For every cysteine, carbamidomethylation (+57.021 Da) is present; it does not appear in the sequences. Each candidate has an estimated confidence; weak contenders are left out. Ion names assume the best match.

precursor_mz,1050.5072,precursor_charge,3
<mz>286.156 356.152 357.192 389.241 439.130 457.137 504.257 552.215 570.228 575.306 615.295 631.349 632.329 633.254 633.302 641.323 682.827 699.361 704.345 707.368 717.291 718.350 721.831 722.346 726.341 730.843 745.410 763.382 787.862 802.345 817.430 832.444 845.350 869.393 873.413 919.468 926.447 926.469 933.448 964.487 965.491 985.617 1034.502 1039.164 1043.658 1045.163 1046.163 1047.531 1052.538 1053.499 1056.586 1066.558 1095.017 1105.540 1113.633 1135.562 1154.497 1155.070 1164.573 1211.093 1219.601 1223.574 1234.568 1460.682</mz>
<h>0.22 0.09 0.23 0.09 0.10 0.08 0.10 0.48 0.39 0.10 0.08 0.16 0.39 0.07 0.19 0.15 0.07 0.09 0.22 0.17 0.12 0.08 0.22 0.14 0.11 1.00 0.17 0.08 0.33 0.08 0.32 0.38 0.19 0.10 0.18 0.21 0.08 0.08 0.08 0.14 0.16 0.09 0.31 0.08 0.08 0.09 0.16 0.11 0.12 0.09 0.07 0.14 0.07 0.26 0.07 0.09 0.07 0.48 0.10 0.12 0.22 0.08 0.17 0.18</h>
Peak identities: 389.24 -> y3 +LEK; 575.31 -> y5 +DA; 632.33 -> y6 +G; 745.41 -> y7 +L; 832.44 -> y8 +S; 919.47 -> y9 +S; 1034.50 -> y10 +D; 1105.54 -> y11 +A; 1234.57 -> y12 +E; 1460.68 -> y14 +PE; 730.84 -> y14++; 787.86 -> y15++ +N; 869.39 -> y16++ +Y; 1223.57 -> y22++; 286.16 -> b2 +VW; 357.19 -> b3 +A; 504.26 -> b4 +F; 633.30 -> b5 +E; 704.35 -> b6 +A; 817.43 -> b7 +L; 964.49 -> b8 +F; 721.83 -> y14-H2O++; 615.30 -> b5-H2O; 1047.53 -> b9-H2O; 965.49 -> b8 iso1
Matches:
1. VWAFEALFTSFIYNPEEADSSLGDALEK - 99%
Chemical formula: C146H209N31O47; Monoisotopic mass: 3148.4917 Da; Error: +2.6 ppm; Backbone bonds with an ion: 19 of 27; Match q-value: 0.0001

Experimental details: The sample under study is from Adineta vaga. Experimental condition: material: whole animal soluble protein extract. Proteins were cut into peptides with trypsin. Acquired on timsTOF Pro.